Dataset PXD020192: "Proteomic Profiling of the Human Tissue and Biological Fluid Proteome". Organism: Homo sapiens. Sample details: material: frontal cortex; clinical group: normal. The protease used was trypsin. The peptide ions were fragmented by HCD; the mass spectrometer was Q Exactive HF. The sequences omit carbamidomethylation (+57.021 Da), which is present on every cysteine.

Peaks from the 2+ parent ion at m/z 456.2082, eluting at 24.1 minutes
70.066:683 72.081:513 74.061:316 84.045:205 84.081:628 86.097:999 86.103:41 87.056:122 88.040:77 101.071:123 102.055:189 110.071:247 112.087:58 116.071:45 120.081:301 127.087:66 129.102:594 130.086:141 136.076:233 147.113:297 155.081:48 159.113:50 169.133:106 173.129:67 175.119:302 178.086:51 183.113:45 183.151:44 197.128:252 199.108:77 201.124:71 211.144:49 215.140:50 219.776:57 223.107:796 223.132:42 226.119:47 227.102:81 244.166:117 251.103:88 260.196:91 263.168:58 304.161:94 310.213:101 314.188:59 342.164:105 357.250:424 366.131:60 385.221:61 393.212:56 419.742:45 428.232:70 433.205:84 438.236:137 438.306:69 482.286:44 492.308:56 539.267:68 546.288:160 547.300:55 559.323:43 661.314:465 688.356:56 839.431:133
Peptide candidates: {"SYDIEER": "70%"}
Observed mass: 910.402 Da
Labelled peaks: Imm-E-H2O = 84.045, Imm-L/I = 86.097, Imm-D = 88.040, Imm-E = 102.055, Imm-R-NH3 = 112.087, Imm-Y = 136.076, y1 = 175.119, a2 = 223.107, b2 = 251.103, y2 = 304.161, b3 = 366.131, y3 = 433.205, y4 = 546.288, y5 = 661.314